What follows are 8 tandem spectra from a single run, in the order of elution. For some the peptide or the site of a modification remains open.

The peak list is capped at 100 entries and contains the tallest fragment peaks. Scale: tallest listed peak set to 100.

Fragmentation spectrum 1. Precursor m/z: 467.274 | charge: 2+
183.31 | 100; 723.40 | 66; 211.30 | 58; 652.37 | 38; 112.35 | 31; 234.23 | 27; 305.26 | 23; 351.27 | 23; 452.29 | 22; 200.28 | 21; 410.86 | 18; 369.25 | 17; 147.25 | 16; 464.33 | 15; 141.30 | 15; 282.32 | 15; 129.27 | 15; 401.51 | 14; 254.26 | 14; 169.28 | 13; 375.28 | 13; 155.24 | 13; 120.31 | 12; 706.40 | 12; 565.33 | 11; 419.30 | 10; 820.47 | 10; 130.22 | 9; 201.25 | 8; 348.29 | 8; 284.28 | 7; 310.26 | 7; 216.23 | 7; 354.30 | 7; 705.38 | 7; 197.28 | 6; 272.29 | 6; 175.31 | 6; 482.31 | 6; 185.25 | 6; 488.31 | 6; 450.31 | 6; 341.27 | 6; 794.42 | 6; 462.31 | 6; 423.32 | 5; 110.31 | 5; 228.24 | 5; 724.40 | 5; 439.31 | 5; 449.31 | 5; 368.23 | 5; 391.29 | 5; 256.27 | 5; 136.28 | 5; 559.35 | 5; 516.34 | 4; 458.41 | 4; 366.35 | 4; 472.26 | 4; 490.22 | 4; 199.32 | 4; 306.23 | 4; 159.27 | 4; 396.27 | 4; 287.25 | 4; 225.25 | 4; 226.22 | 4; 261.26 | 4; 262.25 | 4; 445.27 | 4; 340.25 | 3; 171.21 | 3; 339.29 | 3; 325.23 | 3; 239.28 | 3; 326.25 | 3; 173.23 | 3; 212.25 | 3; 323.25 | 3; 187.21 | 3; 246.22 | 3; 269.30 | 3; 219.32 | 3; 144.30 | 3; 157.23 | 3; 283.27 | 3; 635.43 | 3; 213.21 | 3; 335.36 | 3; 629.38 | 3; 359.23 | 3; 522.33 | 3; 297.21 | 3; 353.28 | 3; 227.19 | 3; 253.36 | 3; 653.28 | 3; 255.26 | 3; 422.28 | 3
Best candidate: (+26.02)-LAASLFASK
Estimated probability: 85%
Cleavages seen: 8 of 8 | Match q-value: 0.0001 | Species: Salmonella phage | Precursor neutral mass: 932.533 Da
Ions assigned: a1 112.35 | imm(F) 120.31 | y1-H2O 129.27 | y1 147.25 | a2 183.31 | b2 211.30 | y2 234.23 | a3 254.26 | b3 282.32 | y3 305.26 | b4-H2O 351.27 | b4 369.25 | y4 452.29 | b5-H2O 464.33 | b5 482.31 | y5 565.33 | b6 629.38 | y6 652.37 | y6 13C 653.28 | y7-NH3 706.40 | y7 723.40 | y7 13C 724.40 | y8 794.42

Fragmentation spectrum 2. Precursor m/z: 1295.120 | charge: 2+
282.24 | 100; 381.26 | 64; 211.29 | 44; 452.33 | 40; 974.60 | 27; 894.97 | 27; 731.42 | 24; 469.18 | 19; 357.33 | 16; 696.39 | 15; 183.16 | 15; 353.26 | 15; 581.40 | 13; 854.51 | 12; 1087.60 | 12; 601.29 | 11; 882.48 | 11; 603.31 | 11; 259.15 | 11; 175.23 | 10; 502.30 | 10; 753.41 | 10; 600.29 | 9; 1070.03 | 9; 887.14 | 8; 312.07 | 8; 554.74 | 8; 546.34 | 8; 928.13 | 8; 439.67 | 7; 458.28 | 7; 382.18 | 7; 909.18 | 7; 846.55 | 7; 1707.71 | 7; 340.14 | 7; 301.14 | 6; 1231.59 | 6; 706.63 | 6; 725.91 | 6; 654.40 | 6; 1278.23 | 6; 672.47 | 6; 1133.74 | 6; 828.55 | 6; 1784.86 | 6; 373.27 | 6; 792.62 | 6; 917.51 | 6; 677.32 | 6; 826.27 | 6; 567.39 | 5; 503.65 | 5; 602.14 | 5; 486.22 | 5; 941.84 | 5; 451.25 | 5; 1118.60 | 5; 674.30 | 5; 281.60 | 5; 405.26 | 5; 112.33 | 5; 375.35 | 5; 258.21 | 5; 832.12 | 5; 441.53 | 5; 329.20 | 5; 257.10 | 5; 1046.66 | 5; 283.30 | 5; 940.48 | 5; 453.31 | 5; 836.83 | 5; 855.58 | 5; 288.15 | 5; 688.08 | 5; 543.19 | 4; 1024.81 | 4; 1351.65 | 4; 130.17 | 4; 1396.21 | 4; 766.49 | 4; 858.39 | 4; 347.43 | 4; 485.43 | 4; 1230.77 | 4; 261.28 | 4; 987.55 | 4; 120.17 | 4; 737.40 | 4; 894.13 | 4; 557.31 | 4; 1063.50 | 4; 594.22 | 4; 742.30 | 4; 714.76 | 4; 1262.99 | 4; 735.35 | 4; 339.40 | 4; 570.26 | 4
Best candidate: (+26.02)-IAAVAEDGEPC(+57.02)VTYIGADGAGHYVK
Estimated probability: 90%
Cleavages seen: 18 of 24 | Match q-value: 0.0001 | Precursor neutral mass: 2588.225 Da
Ions assigned: y1-NH3 130.17 | a2 183.16 | b2 211.29 | b3 282.24 | a4 353.26 | b4 381.26 | b4 13C 382.18 | b5 452.33 | b5 13C 453.31 | y4 546.34 | b6 581.40 | y5 603.31 | y6 674.30 | b7 696.39 | y14++ 725.91 | y7 731.42 | b8-H2O 735.35 | b8 753.41 | y8 846.55 | a9 or y16++ 854.51 | b9 882.48 | y9 917.51 | y10 974.60 | y11 1087.60 | y13 1351.65

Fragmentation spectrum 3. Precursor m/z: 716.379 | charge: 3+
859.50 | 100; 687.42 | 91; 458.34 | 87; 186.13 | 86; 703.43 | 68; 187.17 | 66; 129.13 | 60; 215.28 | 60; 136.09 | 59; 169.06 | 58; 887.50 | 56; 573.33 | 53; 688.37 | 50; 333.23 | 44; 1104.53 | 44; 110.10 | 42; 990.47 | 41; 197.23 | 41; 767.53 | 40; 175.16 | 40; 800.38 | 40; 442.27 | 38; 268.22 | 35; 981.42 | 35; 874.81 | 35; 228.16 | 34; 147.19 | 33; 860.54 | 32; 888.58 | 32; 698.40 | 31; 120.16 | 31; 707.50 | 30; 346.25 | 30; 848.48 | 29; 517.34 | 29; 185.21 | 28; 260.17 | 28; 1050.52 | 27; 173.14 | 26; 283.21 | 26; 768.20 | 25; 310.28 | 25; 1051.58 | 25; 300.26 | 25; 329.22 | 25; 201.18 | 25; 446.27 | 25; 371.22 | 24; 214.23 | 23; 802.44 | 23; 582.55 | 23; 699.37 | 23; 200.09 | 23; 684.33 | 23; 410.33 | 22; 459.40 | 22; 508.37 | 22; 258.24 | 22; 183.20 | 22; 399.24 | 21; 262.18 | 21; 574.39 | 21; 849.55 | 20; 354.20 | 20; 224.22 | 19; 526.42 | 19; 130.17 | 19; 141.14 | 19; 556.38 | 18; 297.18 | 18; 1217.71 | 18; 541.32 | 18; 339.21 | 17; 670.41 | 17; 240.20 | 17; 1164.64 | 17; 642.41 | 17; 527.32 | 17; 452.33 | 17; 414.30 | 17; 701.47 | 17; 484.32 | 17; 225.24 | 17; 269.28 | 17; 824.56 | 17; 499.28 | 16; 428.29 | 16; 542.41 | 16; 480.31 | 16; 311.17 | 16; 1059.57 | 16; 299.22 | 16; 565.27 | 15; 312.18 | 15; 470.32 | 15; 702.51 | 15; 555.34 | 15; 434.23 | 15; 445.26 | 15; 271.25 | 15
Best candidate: VASLLEKQKDYIAAW(+31.99)SHR
Estimated probability: 35%
Precursor neutral mass: 2146.115 Da
Ions assigned: imm(H) 110.10 | imm(Y) 136.09 | y1 175.16 | b3-H2O 240.20 | b3 258.24 | b9+++ 333.23 | b4 or b7++ 371.22 | y3 399.24 | b5 484.32 | b9++ 499.28 | y12++ 768.20 | b15++ 874.81

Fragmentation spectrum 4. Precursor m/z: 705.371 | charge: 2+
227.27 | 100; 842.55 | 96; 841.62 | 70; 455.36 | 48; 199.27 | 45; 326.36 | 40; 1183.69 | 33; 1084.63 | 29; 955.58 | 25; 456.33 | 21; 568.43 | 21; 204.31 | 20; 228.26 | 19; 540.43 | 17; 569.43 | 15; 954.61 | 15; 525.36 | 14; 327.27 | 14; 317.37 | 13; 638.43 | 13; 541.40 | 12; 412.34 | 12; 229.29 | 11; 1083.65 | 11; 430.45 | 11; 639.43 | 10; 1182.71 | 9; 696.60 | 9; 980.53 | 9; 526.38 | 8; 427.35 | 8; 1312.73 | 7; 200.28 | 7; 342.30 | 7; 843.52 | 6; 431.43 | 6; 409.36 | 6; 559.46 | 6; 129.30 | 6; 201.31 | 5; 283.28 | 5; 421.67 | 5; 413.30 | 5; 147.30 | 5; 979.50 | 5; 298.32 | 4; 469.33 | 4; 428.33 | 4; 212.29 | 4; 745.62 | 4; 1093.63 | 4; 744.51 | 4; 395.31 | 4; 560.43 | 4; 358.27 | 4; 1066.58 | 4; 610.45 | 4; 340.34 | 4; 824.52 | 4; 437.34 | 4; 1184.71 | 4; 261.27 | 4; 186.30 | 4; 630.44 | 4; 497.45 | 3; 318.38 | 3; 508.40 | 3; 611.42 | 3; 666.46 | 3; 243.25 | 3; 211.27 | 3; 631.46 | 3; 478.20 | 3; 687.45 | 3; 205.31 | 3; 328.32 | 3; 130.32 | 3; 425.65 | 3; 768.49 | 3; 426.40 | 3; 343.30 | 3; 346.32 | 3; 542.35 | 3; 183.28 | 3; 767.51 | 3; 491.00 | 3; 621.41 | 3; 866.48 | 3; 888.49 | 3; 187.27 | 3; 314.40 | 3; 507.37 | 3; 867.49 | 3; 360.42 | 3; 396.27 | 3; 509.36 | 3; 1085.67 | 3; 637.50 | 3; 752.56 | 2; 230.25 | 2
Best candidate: (+26.02)-ISAM(+15.99)IHHFINGK
Estimated probability: 50%
Precursor neutral mass: 1408.727 Da
Ions assigned: y1-H2O 129.30 | y1 147.30 | y2-H2O 186.30 | a2 199.27 | y2 204.31 | b2 227.27 | b3 298.32 | b4-H2O 427.35 | b5-H2O 540.43 | p-H2O++ 696.60 | b8 979.50 | y10 1183.69 | y10 13C 1184.71

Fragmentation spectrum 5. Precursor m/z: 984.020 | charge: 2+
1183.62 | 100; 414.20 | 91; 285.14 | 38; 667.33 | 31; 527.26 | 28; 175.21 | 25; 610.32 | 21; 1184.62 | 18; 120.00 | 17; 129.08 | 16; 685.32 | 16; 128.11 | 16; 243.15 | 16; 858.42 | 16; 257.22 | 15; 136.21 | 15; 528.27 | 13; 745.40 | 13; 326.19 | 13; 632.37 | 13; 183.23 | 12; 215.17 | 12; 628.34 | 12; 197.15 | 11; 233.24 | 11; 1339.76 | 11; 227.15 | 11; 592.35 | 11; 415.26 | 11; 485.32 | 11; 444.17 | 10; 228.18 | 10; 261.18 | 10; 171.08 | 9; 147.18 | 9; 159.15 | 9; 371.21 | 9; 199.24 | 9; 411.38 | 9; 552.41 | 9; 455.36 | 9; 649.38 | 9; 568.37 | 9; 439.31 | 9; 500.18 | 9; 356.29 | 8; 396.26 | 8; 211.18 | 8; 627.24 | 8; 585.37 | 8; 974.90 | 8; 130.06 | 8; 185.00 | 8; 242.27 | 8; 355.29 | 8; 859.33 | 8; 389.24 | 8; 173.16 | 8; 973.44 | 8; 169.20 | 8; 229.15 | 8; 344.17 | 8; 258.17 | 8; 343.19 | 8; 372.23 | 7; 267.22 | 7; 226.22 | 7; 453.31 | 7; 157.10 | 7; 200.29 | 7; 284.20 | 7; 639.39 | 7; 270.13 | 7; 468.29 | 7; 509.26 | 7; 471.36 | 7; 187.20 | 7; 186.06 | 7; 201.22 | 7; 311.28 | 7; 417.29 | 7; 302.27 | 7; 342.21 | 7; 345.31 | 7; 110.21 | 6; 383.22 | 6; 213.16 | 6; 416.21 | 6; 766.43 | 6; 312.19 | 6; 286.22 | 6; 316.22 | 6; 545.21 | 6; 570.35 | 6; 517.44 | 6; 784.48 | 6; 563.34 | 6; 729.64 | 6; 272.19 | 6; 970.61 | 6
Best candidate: (+42.01)-IEELTGVPIDIISTGPDR
Estimated probability: 75%
Precursor neutral mass: 1966.025 Da
Ions assigned: a1 128.11 | y1-H2O 157.10 | y1 175.21 | a2 257.22 | b2-H2O 267.22 | y2-H2O 272.19 | b2 285.14 | b3-H2O 396.26 | b3 414.20 | b3 13C 415.26 | y4 444.17 | b4-H2O 509.26 | b4 527.26 | y5 545.21 | y11++ 592.35 | b5-H2O 610.32 | b5 628.34 | y6 632.37 | b6-H2O 667.33 | b6 685.32 | y7 745.40 | b7-H2O 766.43 | b7 784.48 | y8 858.42 | y8 13C 859.33 | y9 973.44 | p-H2O++ 974.90 | y11 1183.62 | y11 13C 1184.62 | y13 1339.76

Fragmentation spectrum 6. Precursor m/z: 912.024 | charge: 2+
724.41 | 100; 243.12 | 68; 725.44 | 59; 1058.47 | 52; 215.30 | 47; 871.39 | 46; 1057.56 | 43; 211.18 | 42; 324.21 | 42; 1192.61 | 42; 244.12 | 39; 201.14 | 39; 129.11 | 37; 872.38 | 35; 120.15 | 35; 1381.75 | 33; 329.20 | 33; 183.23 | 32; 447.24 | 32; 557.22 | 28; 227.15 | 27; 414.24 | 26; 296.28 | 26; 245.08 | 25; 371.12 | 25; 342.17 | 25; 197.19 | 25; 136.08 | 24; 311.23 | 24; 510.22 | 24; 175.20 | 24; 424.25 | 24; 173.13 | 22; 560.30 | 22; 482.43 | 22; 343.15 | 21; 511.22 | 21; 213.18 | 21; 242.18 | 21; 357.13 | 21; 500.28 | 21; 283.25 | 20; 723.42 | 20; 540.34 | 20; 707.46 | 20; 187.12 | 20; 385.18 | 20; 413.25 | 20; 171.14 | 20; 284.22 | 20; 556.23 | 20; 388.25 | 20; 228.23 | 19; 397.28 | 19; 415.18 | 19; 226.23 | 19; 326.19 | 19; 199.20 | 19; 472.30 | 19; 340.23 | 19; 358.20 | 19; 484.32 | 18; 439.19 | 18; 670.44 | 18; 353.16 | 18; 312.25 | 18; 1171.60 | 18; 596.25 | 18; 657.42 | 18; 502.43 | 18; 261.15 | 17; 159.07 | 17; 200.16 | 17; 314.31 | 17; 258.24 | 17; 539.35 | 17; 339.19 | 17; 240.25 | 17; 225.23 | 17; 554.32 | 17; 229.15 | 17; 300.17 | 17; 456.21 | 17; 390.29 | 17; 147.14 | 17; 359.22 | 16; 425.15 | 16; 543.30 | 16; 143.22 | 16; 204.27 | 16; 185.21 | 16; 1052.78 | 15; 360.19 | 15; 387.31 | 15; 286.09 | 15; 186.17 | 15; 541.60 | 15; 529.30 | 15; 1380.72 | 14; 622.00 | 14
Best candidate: SLLGAPLIWFPAPAVNR at M+1
Estimated probability: 99%
Cleavages seen: 10 of 16 | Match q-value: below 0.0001 | Precursor neutral mass: 1822.033 Da (M+1 peak)
Ions assigned: imm(F) 120.15 | imm(W) 159.07 | a2 173.13 | y1 175.20 | b2 201.14 | b3-H2O 296.28 | b3 314.31 | b4-H2O 353.16 | b4 or y3-NH3 371.12 | y3 388.25 | a5 414.24 | b5-H2O 424.25 | y9++ 529.30 | b6 539.35 | y5 556.23 | y7 724.41 | y7 13C 725.44 | y8 871.39 | y9 1057.56 | y12 1380.72

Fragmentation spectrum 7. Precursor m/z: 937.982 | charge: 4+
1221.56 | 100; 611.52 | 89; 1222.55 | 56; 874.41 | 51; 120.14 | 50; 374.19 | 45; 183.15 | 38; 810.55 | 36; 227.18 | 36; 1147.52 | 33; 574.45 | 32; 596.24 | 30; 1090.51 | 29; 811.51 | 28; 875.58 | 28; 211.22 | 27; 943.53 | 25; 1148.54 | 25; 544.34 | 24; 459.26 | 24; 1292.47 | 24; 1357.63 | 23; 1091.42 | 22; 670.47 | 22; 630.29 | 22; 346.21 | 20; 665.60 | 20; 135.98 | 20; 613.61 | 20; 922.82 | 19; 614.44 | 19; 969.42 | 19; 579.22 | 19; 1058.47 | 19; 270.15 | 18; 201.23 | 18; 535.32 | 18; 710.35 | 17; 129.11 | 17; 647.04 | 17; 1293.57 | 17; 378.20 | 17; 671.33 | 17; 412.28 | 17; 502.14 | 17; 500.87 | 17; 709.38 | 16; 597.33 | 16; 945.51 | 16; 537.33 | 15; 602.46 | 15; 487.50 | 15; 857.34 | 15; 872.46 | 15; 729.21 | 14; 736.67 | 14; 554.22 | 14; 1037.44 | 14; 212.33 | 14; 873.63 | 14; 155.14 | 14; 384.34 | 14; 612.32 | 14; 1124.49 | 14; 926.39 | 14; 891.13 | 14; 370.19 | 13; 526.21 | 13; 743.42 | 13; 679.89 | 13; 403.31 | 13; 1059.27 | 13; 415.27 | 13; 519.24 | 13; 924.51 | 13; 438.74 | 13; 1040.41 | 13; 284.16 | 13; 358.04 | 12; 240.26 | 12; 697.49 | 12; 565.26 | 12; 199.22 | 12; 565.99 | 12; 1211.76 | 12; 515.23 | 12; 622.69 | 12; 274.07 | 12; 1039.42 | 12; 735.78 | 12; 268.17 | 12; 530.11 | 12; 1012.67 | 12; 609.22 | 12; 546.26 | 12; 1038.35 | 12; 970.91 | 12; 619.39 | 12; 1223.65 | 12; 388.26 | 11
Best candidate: KASQNTIEAFGPLLPEFLGGSADLAPSNLTLW(+31.99)SGSK
Estimated probability: 90%
Cleavages seen: 15 of 35 | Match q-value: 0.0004 | Precursor neutral mass: 3747.899 Da
Ions assigned: imm(F) 120.14 | y1-H2O 129.11 | b2-NH3 183.15 | b3-NH3 270.15 | y3-NH3 274.07 | y4 378.20 | b4 415.27 | y9++ 519.24 | b11++ 574.45 | y5-NH3 579.22 | y5 596.24 | y11++ 611.52 | b6 630.29 | y6 709.38 | b7 743.42 | y7 810.55 | b8 872.46 | b9-NH3 926.39 | b9 943.53 | y9 1037.44 | y9 13C 1038.35 | b10 1090.51 | y10 1124.49 | b11 1147.52 | b11 13C 1148.54 | y11 1221.56 | y11 13C 1222.55 | b13 1357.63

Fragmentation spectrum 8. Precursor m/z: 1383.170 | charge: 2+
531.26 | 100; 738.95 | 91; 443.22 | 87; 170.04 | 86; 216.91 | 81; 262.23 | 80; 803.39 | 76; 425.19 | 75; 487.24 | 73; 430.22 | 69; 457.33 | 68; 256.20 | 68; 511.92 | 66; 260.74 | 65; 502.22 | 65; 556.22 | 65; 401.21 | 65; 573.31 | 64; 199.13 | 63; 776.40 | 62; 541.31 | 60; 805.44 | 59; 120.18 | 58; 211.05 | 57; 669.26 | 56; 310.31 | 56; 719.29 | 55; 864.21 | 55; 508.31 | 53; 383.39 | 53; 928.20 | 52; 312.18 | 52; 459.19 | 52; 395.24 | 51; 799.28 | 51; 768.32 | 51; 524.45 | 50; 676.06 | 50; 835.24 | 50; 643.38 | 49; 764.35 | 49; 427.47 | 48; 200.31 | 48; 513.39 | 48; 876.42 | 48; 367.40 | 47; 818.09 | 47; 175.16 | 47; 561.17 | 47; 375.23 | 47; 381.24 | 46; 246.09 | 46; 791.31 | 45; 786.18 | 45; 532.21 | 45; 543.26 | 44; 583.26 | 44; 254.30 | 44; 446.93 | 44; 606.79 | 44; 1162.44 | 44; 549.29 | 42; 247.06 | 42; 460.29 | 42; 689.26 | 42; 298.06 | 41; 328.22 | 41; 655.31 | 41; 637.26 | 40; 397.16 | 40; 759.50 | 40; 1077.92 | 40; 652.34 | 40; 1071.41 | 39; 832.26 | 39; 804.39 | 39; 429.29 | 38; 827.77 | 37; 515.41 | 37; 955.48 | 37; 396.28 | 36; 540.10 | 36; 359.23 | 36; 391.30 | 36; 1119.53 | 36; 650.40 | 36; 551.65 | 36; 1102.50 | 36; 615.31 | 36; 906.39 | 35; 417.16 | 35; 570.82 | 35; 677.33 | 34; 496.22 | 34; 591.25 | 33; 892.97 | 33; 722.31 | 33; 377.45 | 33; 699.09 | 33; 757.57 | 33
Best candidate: SEARHYQDYLALAQQISTEDISAR
Estimated probability: 40%
Precursor neutral mass: 2764.325 Da
Ions assigned: y1 175.16 | y2 246.09 | y5 561.17 | y7 791.31 | y10 1119.53

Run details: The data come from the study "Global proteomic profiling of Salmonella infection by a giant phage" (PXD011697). The sample analysed here came from Salmonella phage SPN3US. The sample: material: cells; medium: M9CA medium with glucose. Digestion: trypsin. Recorded on Orbitrap Fusion Lumos. MS2 resolution: low (0.5 m/z tolerance).